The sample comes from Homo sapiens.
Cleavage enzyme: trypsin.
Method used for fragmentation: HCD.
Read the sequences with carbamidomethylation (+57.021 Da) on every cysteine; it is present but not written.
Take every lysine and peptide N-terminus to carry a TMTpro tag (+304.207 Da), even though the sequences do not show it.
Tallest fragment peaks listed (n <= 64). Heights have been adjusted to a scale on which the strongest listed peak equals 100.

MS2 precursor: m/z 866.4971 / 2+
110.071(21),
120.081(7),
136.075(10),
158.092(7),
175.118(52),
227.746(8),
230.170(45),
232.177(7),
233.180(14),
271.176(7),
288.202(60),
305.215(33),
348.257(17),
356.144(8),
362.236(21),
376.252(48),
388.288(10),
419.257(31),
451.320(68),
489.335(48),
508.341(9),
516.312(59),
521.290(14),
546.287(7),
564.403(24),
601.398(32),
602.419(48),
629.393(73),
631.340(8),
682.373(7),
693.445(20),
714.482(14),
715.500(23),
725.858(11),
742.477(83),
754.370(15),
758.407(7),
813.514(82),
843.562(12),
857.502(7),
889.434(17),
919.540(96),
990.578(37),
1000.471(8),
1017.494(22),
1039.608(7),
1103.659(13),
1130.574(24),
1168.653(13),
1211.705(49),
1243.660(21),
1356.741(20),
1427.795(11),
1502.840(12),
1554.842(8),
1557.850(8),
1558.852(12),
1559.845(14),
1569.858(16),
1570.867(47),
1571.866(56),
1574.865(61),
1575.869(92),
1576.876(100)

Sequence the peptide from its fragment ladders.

The precursor at m/z 866.4971, charge 2+, has a neutral mass of 1730.980 Da.

Start at 19.018 (water plus a proton) and follow the y series from the C-terminus:
y1 175.118: +156.100 = R
y2 288.202: +113.084 = L/I
y4 516.312: +228.110 = a gap consistent with D + L/I, or E + V, or M + P
y5 631.340: +115.028 = D
y? 889.434: +258.094 = a mass that would fit E + E
y? 1017.494: +128.060 = Q
y? 1130.574: +113.080 = L/I
y? 1243.660: +113.086 = L/I
y? 1356.741: +113.081 = L/I
Spacing between the final y ion and MH+: 375.25 = A with the terminal +304.21

The b ions, taken from the N-terminus, build up from a proton (1.007):
b1 376.252: +375.245 = A with the terminal +304.21
b2 489.335: +113.083 = L/I
b3 602.419: +113.084 = L/I
b4 715.500: +113.081 = L/I
b5 843.562: +128.062 = Q

Combined: ALLLQ{258.094}D{228.110}LR. These steps give only the mass of each gap. L = Leu or Ile.

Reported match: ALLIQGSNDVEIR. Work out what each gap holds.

GSN accounts for the 258.094 gap (calc. 258.096).
VE accounts for the 228.110 gap (calc. 228.111).
Whole peptide: calculated 1730.985 Da, measured 1730.980.

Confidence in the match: 0.99
Fragment matches: y1 (175.118); y2 (288.202); y4 (516.312); y5 (631.340); y8 (889.434); y9 (1017.494); y10 (1130.574); y11 (1243.660); y12 (1356.741); b1 (376.252); b2 (489.335); b3 (602.419); b4 (715.500); b5 (843.562); y1-NH3 (158.092); y2-NH3 (271.176); y9-NH3 (1000.471); a1 (348.257); precursor-H2O++ (857.502); tag ion (305.215)
Another precursor seems to contribute: GGPILAPEEIK (2+, m/z 866.53): b2 (419.257); y1 (451.320); y2 (564.403); b4 (629.393); y3 (693.445); b5 (742.477); b6 (813.514); y5 (919.540); y6 (990.578); b8 (1039.608); y7 (1103.659); b9 (1168.653)